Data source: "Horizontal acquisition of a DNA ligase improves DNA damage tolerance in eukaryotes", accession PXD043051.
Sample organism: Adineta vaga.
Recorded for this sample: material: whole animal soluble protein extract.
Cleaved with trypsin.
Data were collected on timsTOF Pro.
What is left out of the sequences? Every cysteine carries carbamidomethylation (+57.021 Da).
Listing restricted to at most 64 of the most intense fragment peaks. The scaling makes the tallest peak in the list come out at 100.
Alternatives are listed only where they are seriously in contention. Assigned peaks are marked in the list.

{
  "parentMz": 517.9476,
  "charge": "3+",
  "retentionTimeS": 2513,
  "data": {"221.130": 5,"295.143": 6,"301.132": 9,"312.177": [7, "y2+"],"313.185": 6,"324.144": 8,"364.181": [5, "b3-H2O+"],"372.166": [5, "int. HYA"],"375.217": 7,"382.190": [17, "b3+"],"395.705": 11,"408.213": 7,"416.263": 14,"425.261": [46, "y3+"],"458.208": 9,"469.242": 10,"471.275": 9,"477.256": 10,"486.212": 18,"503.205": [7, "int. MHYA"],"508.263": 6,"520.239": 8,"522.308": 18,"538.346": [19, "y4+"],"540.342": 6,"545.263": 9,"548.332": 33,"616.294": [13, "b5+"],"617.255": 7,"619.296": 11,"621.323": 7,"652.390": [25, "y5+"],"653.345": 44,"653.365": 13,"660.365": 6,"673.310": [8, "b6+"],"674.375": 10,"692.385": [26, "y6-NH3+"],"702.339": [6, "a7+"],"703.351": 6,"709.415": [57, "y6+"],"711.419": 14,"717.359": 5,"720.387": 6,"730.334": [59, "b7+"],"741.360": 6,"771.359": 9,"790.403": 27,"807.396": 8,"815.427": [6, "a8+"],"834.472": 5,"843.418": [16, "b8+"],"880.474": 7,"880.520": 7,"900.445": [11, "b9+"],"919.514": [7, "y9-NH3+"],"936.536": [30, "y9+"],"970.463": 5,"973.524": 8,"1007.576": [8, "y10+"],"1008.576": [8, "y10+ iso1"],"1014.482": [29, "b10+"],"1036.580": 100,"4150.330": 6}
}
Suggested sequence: LMHYAGGIGNILHR
Posterior probability: 0.99
Modifications: none
Elemental formula: C69H110N22O17S
Error: +4.5 ppm
Matched intensity: 44%
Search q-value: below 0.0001
Order taken from the database: L1-H3, H13-R14